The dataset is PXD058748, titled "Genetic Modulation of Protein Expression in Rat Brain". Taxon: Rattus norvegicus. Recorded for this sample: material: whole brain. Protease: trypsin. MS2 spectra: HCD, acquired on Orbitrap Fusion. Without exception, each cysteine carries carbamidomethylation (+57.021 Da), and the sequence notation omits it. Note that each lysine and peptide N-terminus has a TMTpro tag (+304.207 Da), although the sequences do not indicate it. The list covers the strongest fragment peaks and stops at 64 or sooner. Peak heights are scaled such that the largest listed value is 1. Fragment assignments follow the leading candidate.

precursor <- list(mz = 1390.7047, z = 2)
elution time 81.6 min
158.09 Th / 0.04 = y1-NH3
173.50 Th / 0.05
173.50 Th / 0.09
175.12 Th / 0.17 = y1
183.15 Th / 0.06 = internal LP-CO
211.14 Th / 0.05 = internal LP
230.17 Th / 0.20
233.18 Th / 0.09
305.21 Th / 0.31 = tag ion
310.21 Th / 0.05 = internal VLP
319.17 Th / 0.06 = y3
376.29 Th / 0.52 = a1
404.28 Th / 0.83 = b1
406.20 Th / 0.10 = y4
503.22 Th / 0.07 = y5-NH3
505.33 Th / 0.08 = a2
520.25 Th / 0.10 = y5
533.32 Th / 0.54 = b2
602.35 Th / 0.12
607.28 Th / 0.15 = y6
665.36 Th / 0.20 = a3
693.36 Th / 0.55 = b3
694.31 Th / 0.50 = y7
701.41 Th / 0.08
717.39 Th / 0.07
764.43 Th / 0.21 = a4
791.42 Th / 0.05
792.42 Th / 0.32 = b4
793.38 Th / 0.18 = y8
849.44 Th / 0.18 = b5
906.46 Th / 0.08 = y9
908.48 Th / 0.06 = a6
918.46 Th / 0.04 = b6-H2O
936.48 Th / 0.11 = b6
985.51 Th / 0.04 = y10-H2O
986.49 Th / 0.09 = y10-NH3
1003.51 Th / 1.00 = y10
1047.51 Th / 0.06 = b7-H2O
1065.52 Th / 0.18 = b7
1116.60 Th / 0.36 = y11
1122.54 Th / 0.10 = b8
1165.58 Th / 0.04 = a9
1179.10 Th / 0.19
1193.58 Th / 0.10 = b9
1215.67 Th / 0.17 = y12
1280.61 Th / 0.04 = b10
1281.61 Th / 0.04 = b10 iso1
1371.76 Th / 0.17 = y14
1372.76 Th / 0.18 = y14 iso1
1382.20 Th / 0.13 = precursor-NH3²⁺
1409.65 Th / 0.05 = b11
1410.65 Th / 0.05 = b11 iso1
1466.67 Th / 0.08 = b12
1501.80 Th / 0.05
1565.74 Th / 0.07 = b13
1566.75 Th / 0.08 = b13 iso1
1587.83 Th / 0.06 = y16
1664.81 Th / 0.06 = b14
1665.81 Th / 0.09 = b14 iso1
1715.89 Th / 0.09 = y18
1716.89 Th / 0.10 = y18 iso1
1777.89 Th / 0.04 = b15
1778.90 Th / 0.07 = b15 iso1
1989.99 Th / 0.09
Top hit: VECVGSEGASEGVVLPLVSSNSGSR
How sure: very strong
Precursor error: -1.2 ppm; Explained intensity: 89%; Backbone bonds with an ion: 23 of 24; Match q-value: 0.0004; Source protein: Intercellular adhesion molecule 5 (Icam5, D4A435); Location: 605-629; Neutral mass: 2779.395 Da